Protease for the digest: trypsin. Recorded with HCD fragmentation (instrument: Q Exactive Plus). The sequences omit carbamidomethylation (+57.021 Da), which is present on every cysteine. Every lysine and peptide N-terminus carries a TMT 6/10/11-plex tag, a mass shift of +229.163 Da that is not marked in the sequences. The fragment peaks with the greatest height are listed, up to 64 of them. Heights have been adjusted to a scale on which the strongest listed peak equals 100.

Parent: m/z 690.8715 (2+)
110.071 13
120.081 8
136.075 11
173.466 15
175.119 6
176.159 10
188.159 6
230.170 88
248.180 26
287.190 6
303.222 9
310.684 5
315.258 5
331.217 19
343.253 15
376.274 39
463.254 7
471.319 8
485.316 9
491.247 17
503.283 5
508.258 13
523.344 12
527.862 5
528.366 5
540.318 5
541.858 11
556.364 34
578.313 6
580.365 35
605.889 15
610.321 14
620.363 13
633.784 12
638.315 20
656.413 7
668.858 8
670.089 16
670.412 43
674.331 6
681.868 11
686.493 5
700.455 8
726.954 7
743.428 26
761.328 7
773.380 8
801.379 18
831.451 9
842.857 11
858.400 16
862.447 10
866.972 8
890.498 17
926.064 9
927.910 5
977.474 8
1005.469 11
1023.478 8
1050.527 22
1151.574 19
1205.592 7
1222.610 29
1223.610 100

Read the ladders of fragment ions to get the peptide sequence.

The precursor appears at m/z 690.8715 with charge 2+; its neutral mass is 1379.728 Da.

y ladder as read from the C-terminus, with water plus a proton (19.018) as the base:
y1 376.274: +357.256 = K(+229.16)
y2 523.344: +147.070 = F
y3 580.365: +57.021 = G
y4 743.428: +163.063 = Y
y5 890.498: +147.070 = F
y6 1050.527: +160.029 = C(+57.02)
What is left from the last y ion to MH+: 330.21 = T with the terminal +229.16

b series (read from the N-terminus; start 1.007, a proton):
b1 331.217: +330.210 = T with the terminal +229.16
b2 491.247: +160.030 = C(+57.02)
b3 638.315: +147.068 = F
b4 801.379: +163.064 = Y
b5 858.400: +57.021 = G
b6 1005.469: +147.069 = F
What remains between the final b ion and the whole peptide (MH+, less water)? 357.26 = K(+229.16)

The matched peptide reads TCFYGFK and has a calculated mass of 1379.731 Da.

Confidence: very strong, 99%
Annotation: y1 = 376.274, y2 = 523.344, y3 = 580.365, y4 = 743.428, y5 = 890.498, y6 = 1050.527, b1 = 331.217, b2 = 491.247, b3 = 638.315, b4 = 801.379, b5 = 858.400, b6 = 1005.469, a1 = 303.222, a2 = 463.254, a3 = 610.321, a4 = 773.380, a6 = 977.474, precursor-H2O^2 = 681.868, imm(F) = 120.081, imm(Y) = 136.075, tag ion = 230.170